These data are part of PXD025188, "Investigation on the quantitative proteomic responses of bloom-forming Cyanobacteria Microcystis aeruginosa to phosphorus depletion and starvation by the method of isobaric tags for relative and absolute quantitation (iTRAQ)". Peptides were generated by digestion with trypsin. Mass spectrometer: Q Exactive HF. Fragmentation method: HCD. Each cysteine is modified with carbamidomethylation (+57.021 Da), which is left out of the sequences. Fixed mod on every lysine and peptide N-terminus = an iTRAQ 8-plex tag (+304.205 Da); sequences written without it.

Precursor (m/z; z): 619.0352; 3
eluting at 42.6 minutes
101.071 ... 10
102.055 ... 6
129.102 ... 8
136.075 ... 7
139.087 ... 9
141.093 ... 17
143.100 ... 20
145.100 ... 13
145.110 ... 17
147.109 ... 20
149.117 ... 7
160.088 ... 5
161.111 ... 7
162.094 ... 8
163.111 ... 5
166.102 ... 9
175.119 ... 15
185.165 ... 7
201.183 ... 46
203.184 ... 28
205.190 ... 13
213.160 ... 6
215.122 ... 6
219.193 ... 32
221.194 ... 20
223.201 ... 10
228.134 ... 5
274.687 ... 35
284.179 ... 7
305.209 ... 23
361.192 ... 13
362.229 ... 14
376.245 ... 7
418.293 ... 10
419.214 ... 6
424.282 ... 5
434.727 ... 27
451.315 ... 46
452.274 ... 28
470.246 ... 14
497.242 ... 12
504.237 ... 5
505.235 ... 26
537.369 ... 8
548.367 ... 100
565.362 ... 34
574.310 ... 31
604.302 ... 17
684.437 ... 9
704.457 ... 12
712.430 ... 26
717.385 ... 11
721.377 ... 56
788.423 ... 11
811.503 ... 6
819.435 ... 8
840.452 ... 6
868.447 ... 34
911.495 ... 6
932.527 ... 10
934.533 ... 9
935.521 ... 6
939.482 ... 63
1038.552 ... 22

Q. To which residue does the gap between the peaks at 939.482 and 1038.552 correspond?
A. Here the gap is 99.070, a match for valine (V) with its residue mass of 99.068.

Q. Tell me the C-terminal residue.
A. Lysine, i.e. K.

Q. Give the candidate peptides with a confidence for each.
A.
#1 GPDFFAVLGVPK: very high, 99%

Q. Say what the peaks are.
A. y2^2 at 274.69; tag ion at 305.21; b1 at 362.23; y1 at 451.32; y2 at 548.37; b3 at 574.31; y4 at 704.46; b4 at 721.38; a5 at 840.45; b5 at 868.45; b6 at 939.48; b7 at 1038.55

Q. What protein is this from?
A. Putative restriction endonuclease domain-containing protein (MAE_32780, B0JLS6), residues 49 to 60.

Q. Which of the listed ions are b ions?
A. b1, b3, b4, b5, b6 and b7.

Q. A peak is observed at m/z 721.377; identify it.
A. m/z 721.377 represents b4, namely the first 4 residues (GPDF), charge 1+.